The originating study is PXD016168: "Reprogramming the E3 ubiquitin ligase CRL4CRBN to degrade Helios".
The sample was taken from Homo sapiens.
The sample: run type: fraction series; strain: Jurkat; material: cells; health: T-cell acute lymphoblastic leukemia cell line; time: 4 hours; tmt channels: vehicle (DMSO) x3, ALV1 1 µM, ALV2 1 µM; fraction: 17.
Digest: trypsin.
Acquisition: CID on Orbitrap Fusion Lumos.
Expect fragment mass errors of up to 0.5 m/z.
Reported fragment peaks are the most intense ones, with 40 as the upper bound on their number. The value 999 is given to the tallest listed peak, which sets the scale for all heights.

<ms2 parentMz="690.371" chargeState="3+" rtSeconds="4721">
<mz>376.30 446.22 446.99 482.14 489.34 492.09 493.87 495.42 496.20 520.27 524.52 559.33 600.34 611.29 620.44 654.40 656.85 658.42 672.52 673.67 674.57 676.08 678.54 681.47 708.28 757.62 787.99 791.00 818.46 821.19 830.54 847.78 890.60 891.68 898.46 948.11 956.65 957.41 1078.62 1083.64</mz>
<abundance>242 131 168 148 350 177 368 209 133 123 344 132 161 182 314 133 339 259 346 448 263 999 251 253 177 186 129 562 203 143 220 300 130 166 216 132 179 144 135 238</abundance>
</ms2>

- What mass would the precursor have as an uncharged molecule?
  2068.091 Da. Working: subtract the proton mass 1.00728 from the m/z, then multiply by 3.

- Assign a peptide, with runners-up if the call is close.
  [+229.1629]-GFPLADRPPSPTDNISR 99%

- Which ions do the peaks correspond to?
  489.34,y4
620.44,y11 2+
818.46,y15 2+
830.54,b6
791.00,b13 2+
847.78,b14 2+
948.11,b16 2+
493.87,y9 2+ or b7 2+
1083.64,y10 or b8

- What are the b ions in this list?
  b6, b13, b14 and b16.

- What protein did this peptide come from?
  Serine/threonine-protein kinase PLK4 (PLK4, O00444), residues 656 to 672.

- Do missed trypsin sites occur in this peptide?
  No.

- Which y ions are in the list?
  y4, y11 and y15.